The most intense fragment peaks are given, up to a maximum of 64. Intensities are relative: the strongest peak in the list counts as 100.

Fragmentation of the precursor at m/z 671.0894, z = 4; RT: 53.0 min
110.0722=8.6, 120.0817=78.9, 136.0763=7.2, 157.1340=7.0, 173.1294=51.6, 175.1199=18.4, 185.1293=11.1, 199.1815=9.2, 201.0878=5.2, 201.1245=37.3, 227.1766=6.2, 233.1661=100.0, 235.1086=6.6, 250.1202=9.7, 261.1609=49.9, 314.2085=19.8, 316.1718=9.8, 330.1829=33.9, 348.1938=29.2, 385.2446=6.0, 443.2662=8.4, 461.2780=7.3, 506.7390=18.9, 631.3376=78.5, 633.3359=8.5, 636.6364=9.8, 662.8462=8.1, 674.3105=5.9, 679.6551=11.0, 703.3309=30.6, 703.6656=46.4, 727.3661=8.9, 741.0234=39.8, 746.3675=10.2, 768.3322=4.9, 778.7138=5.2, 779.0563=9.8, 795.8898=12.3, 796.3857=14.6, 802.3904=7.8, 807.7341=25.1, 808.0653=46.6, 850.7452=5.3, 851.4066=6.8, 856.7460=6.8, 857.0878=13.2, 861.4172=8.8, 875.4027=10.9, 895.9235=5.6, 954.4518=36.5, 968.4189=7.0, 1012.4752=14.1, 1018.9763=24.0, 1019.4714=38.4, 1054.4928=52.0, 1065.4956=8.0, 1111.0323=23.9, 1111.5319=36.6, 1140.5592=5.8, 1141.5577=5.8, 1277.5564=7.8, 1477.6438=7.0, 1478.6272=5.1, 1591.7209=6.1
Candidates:
1) IFSIIAEGEMHEAIKHEDPC(cam)AKR: 99%
Error: +6.8 ppm
Matched intensity: 91%
Bond coverage: 17 of 22
Species: Homo sapiens
Observed mass: 2680.328 Da
Order not shown by the fragments: G8-E9, A13-I14, P19-K22
Peaks accounted for: imm. H = 110.0722 | imm. F = 120.0817 | int(IA-CO) = 157.1340 | int(SI-CO) = 173.1294 | y1 = 175.1199 | int(IA) = 185.1293 | int(II-CO) = 199.1815 | int(AE) = 201.0878 | int(SI) = 201.1245 | int(II) = 227.1766 | a2 = 233.1661 | int(FS) = 235.1086 | b2 = 261.1609 | int(SII) = 314.2085 | y5²⁺ = 316.1718 | b3-H2O = 330.1829 | b3 = 348.1938 | int(SIIA) = 385.2446 | b4-H2O = 443.2662 | b4 = 461.2780 | y8²⁺ = 506.7390 | y5 = 631.3376 | y16³⁺ = 636.6364 | y11²⁺ = 662.8462 | y17³⁺ = 679.6551 | y18³⁺ = 703.3309 | y18³⁺+i = 703.6656 | y12²⁺ = 727.3661 | y19³⁺ = 741.0234 | y6 = 746.3675 | y20³⁺ = 778.7138 | y13²⁺ = 795.8898 | y13²⁺+i = 796.3857 | y21³⁺ = 807.7341 | y21³⁺+i = 808.0653 | y22³⁺ = 856.7460 | y22³⁺+i = 857.0878 | y14²⁺ = 861.4172 | y7 = 875.4027 | y16²⁺ = 954.4518 | y8 = 1012.4752 | y17²⁺ = 1018.9763 | y17²⁺+i = 1019.4714 | y18²⁺ = 1054.4928 | y19²⁺ = 1111.0323 | y19²⁺+i = 1111.5319 | y9 = 1140.5592 | y9+i = 1141.5577

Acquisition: The sample material stems from Homo sapiens. The sample: extract: whole proteome; method: triplex SILAC (light/medium/heavy), basic reversed-phase fractionation, Q Exactive; silac mix: light DMSO, medium lenalidomide 1 uM, heavy lenalidomide 10 uM; fraction: 15. Protease for the digest: trypsin. Fragmentation = HCD.